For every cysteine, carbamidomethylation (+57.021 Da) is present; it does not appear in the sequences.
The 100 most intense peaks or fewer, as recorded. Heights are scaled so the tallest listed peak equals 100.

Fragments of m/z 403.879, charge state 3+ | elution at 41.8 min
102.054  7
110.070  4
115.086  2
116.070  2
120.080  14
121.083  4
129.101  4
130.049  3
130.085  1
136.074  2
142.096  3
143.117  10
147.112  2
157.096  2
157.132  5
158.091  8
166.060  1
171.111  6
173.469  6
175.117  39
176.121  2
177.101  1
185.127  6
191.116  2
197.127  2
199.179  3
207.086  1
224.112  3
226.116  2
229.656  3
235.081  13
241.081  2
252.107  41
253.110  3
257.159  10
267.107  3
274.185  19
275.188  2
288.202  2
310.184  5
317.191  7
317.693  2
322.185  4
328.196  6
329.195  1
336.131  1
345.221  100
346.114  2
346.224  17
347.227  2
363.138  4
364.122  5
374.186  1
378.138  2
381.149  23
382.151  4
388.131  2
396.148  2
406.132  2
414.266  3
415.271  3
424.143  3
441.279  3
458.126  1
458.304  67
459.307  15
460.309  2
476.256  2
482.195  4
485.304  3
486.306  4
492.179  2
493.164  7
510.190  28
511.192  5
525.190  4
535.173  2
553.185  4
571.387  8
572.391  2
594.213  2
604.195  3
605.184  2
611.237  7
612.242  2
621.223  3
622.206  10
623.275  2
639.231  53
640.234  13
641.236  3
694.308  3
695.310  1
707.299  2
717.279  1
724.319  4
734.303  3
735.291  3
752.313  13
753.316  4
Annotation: {"175.117": "y1 +R", "274.185": "y2 +V", "345.221": "y3 +A", "458.304": "y4 +L", "229.656": "y4 2+", "571.387": "y5 +L", "252.107": "b2 +NH", "381.149": "b3 +E", "510.190": "b4 +E", "639.231": "b5 +E", "752.313": "b6 +L", "158.091": "y1-NH3", "257.159": "y2-NH3", "328.196": "y3-NH3", "441.279": "y4-NH3", "235.081": "b2-NH3", "363.138": "b3-H2O", "364.122": "b3-NH3", "492.179": "b4-H2O", "493.164": "b4-NH3", "621.223": "b5-H2O", "622.206": "b5-NH3", "734.303": "b6-H2O", "735.291": "b6-NH3", "224.112": "a2", "482.195": "a4", "611.237": "a5", "724.319": "a6", "143.117": "internal AV-CO", "157.132": "internal LA-CO", "171.111": "internal AV", "185.127": "internal LA", "267.107": "internal HE", "378.138": "internal HEE-H2O", "388.131": "internal EEE", "396.148": "internal HEE", "525.190": "internal HEEE", "102.054": "imm. E", "110.070": "imm. H", "176.121": "y1 M+1", "253.110": "b2 M+1", "275.188": "y2 M+1", "346.224": "y3 M+1", "347.227": "y3 M+2", "382.151": "b3 M+1", "459.307": "y4 M+1", "460.309": "y4 M+2", "511.192": "b4 M+1", "572.391": "y5 M+1", "612.242": "a5 M+1", "640.234": "b5 M+1", "641.236": "b5 M+2", "753.316": "b6 M+1"}
Rank 1: NHEEELLAVR [99%]
PTMs: none
Calculated mass: 1208.6149 Da
Cleavages seen: 8 of 9
Order not shown by the fragments: N1-H2

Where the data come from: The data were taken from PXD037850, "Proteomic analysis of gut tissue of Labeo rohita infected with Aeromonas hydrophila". The sample analysed here came from Labeo rohita. Experimental condition: material: intestine tissue; treatment: vehicle (PBS injection); time: 48 hours post infection. enzyme=trypsin. The fragmentation method was HCD, and the measurements were made on Orbitrap Fusion.